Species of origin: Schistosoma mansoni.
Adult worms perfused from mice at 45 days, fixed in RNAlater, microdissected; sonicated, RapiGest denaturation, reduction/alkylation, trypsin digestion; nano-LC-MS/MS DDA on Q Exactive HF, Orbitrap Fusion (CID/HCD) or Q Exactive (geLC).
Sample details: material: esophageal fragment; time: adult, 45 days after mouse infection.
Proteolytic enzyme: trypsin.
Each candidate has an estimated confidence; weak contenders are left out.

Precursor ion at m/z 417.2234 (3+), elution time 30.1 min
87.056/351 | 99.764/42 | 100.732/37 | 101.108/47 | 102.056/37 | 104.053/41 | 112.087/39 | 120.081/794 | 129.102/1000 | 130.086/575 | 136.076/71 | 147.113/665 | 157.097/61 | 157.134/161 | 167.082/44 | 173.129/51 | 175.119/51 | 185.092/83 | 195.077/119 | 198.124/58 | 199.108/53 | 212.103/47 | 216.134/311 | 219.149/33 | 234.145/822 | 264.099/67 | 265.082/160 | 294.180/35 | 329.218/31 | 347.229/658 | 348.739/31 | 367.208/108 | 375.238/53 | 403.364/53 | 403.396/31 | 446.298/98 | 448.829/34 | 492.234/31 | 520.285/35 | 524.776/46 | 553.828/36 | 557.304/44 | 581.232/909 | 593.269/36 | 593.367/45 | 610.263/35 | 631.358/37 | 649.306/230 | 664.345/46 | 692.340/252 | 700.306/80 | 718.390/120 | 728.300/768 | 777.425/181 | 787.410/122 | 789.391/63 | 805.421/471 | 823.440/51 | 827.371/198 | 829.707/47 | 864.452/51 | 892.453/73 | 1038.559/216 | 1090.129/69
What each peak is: y1 = 147.113, y2 = 234.145, y3 = 347.229, y4 = 446.298, y5 = 593.367, y6^2 = 375.238, y9 = 1038.559, b2 = 212.103, y1-18 = 129.102, y1-17 = 130.086, y2-18 = 216.134, y3-18 = 329.218, b2-17 = 195.077, a1 = 87.056, int. PS-28 = 157.097, int. PS-18 = 167.082, int. PS = 185.092, K immonium = 101.108, R-17 immonium = 112.087, F immonium = 120.081
Suggested sequence: NPSSDRFVLSK
Certainty: firm
Modified residues: none
Molecular formula: C54H88N16O18
Precursor error: +1.7 ppm
Explained intensity: 54%
Bond coverage: 7 of 10
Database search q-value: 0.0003